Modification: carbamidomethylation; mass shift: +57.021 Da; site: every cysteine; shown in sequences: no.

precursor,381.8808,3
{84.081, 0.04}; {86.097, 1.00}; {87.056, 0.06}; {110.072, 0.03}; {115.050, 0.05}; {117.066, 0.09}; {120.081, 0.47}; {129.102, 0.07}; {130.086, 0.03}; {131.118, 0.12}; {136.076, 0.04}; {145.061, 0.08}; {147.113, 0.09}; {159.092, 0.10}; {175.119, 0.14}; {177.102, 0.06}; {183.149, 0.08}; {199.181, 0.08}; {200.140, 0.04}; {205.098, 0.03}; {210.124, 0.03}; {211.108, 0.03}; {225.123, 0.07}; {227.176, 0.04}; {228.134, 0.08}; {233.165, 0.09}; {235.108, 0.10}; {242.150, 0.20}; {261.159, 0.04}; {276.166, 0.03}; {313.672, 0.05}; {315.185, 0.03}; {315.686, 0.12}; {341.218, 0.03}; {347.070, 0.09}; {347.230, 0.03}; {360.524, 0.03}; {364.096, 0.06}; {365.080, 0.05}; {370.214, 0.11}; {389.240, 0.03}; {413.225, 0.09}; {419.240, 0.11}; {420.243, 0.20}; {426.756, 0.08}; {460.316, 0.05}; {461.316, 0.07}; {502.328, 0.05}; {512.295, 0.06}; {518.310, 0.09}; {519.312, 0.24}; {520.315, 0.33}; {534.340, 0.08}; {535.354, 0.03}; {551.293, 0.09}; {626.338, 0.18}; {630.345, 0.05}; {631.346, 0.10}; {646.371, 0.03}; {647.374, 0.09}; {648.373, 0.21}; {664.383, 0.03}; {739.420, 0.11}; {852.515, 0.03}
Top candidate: SGFLLNVHTR
Confidence in the match: 0.99
Calculated monoisotopic mass: 1142.6196 Da; Error: +0.8 ppm; Share of listed intensity explained: 41%; Bond coverage: 8 of 9; Precursor neutral mass: 1142.621 Da
Marked peaks:
{84.081, 0.04} <unknown>; {86.097, 1.00} <immonium L/I>; {87.056, 0.06} <immonium N>; {110.072, 0.03} <immonium H>; {115.050, 0.05} <unknown>; {117.066, 0.09} <a2>; {120.081, 0.47} <immonium F>; {129.102, 0.07} <unknown>; {130.086, 0.03} <unknown>; {131.118, 0.12} <unknown>; {136.076, 0.04} <unknown>; {145.061, 0.08} <b2>; {147.113, 0.09} <unknown>; {159.092, 0.10} <unknown>; {175.119, 0.14} <y1>; {177.102, 0.06} <unknown>; {183.149, 0.08} <unknown>; {199.181, 0.08} <unknown>; {200.140, 0.04} <unknown>; {205.098, 0.03} <unknown>; {210.124, 0.03} <unknown>; {211.108, 0.03} <unknown>; {225.123, 0.07} <unknown>; {227.176, 0.04} <unknown>; {228.134, 0.08} <unknown>; {233.165, 0.09} <unknown>; {235.108, 0.10} <unknown>; {242.150, 0.20} <unknown>; {261.159, 0.04} <unknown>; {276.166, 0.03} <y2>; {313.672, 0.05} <y5^2>; {315.185, 0.03} <unknown>; {315.686, 0.12} <unknown>; {341.218, 0.03} <int. LLN>; {347.070, 0.09} <unknown>; {347.230, 0.03} <unknown>; {360.524, 0.03} <unknown>; {364.096, 0.06} <unknown>; {365.080, 0.05} <unknown>; {370.214, 0.11} <y6^2>; {389.240, 0.03} <unknown>; {413.225, 0.09} <y3>; {419.240, 0.11} <unknown>; {420.243, 0.20} <unknown>; {426.756, 0.08} <y7^2>; {460.316, 0.05} <unknown>; {461.316, 0.07} <unknown>; {502.328, 0.05} <unknown>; {512.295, 0.06} <y4>; {518.310, 0.09} <unknown>; {519.312, 0.24} <unknown>; {520.315, 0.33} <unknown>; {534.340, 0.08} <unknown>; {535.354, 0.03} <unknown>; {551.293, 0.09} <unknown>; {626.338, 0.18} <y5>; {630.345, 0.05} <unknown>; {631.346, 0.10} <unknown>; {646.371, 0.03} <unknown>; {647.374, 0.09} <unknown>; {648.373, 0.21} <unknown>; {664.383, 0.03} <unknown>; {739.420, 0.11} <y6>; {852.515, 0.03} <unknown>

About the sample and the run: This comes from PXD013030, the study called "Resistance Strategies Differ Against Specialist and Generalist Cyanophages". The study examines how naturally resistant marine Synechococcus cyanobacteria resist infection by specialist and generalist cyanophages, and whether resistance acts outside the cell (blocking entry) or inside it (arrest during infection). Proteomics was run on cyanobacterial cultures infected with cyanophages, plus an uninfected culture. Conditions of this sample: organism: Synechococcus; treatment: cyanophage infection. Proteins were digested with trypsin. The instrument was Q Exactive, and the fragmentation method was HCD.